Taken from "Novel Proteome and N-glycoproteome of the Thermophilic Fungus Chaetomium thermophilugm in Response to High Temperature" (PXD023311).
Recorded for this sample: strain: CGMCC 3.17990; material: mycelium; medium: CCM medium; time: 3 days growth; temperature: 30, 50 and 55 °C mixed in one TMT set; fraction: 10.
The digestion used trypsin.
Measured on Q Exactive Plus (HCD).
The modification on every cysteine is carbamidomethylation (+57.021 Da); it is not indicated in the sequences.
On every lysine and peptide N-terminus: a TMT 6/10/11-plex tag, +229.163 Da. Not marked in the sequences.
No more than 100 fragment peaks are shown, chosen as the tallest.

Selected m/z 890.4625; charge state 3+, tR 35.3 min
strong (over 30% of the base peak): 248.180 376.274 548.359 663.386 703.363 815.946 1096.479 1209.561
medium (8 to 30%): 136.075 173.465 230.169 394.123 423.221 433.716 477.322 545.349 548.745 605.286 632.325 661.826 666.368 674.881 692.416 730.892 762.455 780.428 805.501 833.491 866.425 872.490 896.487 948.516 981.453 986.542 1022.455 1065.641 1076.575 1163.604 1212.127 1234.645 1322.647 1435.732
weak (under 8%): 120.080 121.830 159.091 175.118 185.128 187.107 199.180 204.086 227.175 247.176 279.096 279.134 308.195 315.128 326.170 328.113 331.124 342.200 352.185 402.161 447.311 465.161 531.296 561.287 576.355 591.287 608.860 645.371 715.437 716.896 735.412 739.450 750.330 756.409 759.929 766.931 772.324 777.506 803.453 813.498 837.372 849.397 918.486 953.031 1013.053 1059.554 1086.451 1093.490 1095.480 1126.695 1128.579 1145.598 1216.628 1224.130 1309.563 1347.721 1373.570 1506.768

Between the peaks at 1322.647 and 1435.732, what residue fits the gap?
The match is leucine or isoleucine (L/I): gap 113.085, residue mass 113.084.

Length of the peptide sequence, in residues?
Number of residues: 21.

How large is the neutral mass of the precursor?
Neutral mass = 3 × (m/z − 1.00728) = 2668.366 Da.

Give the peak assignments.
* 136.075 = imm Y
* 185.128 = IA internal
* 199.180 = IL-CO internal
* 227.175 = IL internal
* 230.169 = intact tag
* 279.096 = YD internal
* 315.128 = QDA internal
* 331.124 = SQD internal
* 342.200 = DIL internal
* 376.274 = y1
* 394.123 = YDD internal
* 402.161 = ASQD internal
* 465.161 = AYDD internal
* 477.322 = y2
* 548.359 = y3
* 561.287 = b3
* 632.325 = b4
* 645.371 = y4-H2O
* 663.386 = y4
* 703.363 = b5
* 762.455 = y5
* 833.491 = y6
* 866.425 = b6
* 948.516 = y7
* 981.453 = b7
* 1059.554 = y8-NH3
* 1076.575 = y8
* 1096.479 = b8
* 1145.598 = y9-H2O
* 1163.604 = y9
* 1209.561 = b9
* 1216.628 = y10-H2O
* 1234.645 = y10
* 1322.647 = b10
* 1347.721 = y11
* 1435.732 = b11
* 1506.768 = b12

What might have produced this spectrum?
1) EMAAAYDDILIASQDAVDATK [confident]

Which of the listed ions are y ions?
y1, y2, y3, y4, y5, y6, y7, y8, y9, y10 and y11.